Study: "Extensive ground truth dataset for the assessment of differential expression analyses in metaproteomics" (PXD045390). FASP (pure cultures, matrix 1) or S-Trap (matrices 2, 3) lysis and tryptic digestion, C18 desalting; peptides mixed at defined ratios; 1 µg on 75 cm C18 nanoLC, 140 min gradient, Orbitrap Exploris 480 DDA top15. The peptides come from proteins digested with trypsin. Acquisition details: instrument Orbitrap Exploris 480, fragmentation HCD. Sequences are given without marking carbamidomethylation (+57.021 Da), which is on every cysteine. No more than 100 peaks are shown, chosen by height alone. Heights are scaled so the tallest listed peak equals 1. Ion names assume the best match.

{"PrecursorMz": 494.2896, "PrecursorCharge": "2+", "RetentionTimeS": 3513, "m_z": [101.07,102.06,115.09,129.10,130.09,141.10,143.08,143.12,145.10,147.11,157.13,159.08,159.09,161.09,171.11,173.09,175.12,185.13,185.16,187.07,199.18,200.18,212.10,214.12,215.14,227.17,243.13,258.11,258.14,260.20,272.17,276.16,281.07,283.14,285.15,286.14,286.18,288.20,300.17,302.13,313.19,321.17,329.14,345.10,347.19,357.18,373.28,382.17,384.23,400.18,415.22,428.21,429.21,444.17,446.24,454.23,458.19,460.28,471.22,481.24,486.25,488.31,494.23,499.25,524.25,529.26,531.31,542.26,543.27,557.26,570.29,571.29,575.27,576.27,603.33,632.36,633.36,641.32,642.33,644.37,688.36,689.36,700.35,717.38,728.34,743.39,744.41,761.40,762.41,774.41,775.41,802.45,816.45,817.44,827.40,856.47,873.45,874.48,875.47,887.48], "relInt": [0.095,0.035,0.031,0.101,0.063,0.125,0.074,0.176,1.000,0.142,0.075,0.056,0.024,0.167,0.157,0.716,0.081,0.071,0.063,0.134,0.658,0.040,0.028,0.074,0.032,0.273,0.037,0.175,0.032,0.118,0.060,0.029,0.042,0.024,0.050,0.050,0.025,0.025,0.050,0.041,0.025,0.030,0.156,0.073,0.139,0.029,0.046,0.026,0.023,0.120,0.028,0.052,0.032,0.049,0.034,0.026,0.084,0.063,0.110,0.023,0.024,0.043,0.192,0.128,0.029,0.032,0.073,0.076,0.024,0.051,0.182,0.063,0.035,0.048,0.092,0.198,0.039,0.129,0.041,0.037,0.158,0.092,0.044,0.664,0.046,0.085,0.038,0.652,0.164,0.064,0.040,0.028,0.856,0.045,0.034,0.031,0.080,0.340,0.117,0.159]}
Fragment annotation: 147.11 y1, 276.16 y2, 347.19 y3, 460.28 y4, 531.31 y5, 632.36 y6, 761.40 y7, 874.48 y8, 227.17 b2, 129.10 y1-18, 130.09 y1-17, 258.14 y2-18, 743.39 y7-18, 856.47 y8-18, 199.18 a2, 286.18 internal TAI, 302.13 internal ETA, 415.22 internal LETA, 102.06 Imm-E, 200.18 a2 iso1, 633.36 y6 iso1, 762.41 y7 iso1
Likeliest peptide: ILETAIAEK
Confidence: confident
Could also be: none in contention
Modifications: none | Elemental formula: C44H78N10O15 | Monoisotopic mass: 986.5648 Da | Precursor mass error: -0.2 ppm | Matched intensity: 28% | Bonds covered: 8 of 8 | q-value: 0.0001 | Measured neutral mass: 986.565 Da | Order taken from the database: none
Likely interfering peptide: TAVNDDILK (2+), giving 173.09 b2, 260.20 y2, 373.28 y3, 488.31 y4, 603.33 y5, 717.38 y6, 816.45 y7, 887.48 y8